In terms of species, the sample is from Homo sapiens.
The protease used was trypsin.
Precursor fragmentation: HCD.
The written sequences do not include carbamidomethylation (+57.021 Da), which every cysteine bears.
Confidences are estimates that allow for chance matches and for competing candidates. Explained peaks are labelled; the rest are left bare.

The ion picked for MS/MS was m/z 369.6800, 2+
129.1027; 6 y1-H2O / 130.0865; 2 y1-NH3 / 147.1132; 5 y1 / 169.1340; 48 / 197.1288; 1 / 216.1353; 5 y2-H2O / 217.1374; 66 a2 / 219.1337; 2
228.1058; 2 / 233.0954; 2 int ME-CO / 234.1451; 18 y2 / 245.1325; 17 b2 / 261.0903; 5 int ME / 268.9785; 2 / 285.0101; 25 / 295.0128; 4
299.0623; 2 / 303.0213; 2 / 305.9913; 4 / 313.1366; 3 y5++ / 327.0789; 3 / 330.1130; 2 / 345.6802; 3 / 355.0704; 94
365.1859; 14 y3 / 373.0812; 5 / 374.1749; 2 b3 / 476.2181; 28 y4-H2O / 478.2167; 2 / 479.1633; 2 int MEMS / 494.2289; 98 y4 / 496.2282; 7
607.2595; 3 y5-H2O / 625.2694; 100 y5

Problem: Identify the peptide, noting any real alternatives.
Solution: LMEMSK (confidence 99%)

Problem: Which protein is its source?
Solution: DNA replication licensing factor MCM7 (MCM7, P33993), residues 636 to 641.

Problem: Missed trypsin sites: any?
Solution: There are none.

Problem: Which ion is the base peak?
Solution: m/z 625.2694 is y5: the last 5 residues (MEMSK), charge 1+.

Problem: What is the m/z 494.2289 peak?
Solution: m/z 494.2289 is identified as y4, representing the last 4 residues (EMSK), charge 1+.